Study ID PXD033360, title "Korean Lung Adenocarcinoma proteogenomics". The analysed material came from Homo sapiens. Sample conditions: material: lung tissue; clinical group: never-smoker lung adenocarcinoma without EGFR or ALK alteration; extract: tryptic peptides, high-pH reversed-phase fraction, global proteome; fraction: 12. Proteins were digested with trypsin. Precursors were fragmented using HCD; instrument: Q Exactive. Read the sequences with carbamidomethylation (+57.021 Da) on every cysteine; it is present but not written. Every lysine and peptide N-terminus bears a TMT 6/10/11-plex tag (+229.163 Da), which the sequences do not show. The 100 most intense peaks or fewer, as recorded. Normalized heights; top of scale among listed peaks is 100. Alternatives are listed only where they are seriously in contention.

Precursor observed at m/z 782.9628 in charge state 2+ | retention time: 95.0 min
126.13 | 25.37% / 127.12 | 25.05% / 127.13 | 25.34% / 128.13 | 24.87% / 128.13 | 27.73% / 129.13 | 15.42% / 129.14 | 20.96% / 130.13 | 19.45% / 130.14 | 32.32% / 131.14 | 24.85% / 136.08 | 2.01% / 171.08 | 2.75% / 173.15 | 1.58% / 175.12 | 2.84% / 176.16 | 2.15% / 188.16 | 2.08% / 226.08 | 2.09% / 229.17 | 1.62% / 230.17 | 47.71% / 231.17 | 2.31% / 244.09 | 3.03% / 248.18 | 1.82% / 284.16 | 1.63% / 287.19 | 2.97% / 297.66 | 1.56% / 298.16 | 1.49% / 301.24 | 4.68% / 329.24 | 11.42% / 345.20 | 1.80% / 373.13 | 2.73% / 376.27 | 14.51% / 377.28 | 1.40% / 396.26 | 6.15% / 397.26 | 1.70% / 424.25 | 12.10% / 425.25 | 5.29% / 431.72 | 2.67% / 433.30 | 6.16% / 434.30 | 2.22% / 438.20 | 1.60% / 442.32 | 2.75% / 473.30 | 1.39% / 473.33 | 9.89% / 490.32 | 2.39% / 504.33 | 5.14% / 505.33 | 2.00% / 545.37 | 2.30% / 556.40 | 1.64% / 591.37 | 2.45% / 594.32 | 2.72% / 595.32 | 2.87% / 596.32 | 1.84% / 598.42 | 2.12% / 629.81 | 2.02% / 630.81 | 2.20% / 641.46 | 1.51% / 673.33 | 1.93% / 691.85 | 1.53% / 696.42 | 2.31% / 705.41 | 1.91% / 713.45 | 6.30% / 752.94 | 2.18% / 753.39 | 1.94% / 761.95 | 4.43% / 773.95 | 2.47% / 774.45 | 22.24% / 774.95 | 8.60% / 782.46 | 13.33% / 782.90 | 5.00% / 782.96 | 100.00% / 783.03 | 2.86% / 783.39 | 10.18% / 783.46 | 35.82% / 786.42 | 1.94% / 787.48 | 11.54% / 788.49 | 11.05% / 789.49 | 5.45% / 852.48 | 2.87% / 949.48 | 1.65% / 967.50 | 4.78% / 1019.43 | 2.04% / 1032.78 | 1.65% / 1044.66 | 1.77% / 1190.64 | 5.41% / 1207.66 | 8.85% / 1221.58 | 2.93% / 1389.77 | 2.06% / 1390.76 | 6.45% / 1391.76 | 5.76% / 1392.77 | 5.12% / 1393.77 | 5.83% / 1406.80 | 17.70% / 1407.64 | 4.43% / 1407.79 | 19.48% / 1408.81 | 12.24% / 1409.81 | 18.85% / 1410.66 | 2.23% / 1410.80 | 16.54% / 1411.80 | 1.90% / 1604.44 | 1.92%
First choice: VIRDFNTNK, probability 0.99
Modifications: only the fixed ones
Elemental formula: C64[13C]8H119N17[15N]2O19
Theoretical neutral mass: 1563.9139 Da
Explained intensity: 62%
Backbone bonds with an ion: 8 of 8
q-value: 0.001
Precursor neutral mass: 1563.911 Da
Peak labels: 782.96 precursor²⁺, 230.17 intact tag, 783.46 precursor²⁺ 13C, 130.14 reporter ion, 128.13 reporter ion, 126.13 reporter ion, 127.13 reporter ion, 127.12 reporter ion, 128.13 reporter ion, 131.14 reporter ion, 774.45 precursor-NH3²⁺, 129.14 reporter ion, 130.13 reporter ion, 129.13 reporter ion, 376.27 y1, 329.24 b1, 774.95 precursor-NH3²⁺ 13C, 713.45 b4, 967.50 y6, 301.24 a1, 852.48 y5, 595.32 b8²⁺, 442.32 b2, 773.95 precursor-H2O²⁺, 591.37 y3, 490.32 y2, 696.42 b4-NH3, 231.17 intact tag 13C, 598.42 b3, 705.41 y4, 377.28 y1 13C, 473.30 y2-NH3